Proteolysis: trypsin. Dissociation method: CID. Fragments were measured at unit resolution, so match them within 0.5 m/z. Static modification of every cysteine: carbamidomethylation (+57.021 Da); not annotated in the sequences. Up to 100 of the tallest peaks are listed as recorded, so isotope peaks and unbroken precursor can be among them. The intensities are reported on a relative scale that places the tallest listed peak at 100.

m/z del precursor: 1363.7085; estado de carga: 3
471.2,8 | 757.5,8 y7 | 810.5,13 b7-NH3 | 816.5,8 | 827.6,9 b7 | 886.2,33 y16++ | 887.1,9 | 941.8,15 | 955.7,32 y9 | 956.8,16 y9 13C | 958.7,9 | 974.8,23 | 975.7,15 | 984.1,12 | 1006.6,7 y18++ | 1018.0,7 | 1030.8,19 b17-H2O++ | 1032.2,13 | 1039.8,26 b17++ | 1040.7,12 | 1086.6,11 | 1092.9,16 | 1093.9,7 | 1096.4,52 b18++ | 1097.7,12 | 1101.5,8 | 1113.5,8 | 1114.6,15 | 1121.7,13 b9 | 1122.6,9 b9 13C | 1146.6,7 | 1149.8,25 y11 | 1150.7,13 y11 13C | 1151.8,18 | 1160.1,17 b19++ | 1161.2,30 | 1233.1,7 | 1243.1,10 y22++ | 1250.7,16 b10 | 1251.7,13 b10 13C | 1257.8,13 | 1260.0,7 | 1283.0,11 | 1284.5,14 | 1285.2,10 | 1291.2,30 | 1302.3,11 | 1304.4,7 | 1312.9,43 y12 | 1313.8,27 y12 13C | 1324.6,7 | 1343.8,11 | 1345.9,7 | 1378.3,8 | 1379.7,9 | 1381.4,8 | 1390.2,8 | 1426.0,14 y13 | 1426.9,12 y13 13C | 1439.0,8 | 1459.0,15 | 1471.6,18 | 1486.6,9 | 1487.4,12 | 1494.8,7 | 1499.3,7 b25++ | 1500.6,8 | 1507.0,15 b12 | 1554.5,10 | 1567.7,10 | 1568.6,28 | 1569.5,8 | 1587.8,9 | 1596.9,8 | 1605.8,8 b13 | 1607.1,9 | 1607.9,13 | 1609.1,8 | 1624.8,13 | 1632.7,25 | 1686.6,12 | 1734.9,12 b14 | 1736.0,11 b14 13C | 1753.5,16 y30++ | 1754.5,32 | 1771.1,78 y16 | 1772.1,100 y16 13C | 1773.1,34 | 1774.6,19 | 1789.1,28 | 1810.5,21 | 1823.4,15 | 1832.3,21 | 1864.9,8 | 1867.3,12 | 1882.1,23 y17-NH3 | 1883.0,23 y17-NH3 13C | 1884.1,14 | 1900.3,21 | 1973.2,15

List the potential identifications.
YGHILNEFFEQKVEETLIQPTFIYGHPTEISPLAK
ID confidence: 99%

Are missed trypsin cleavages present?
missed=1; after K12.

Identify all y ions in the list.
y7, y9, y11, y12, y13, y16, y18, y22 and y30.

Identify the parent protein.
Lysine--tRNA ligase (lysS, Q53638), residues 359 to 393; the same sequence is also encoded elsewhere (other genes: 2).

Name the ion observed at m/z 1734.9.
m/z 1734.9 corresponds to b14, i.e. the first 14 residues (YGHILNEFFEQKVE), charge 1+.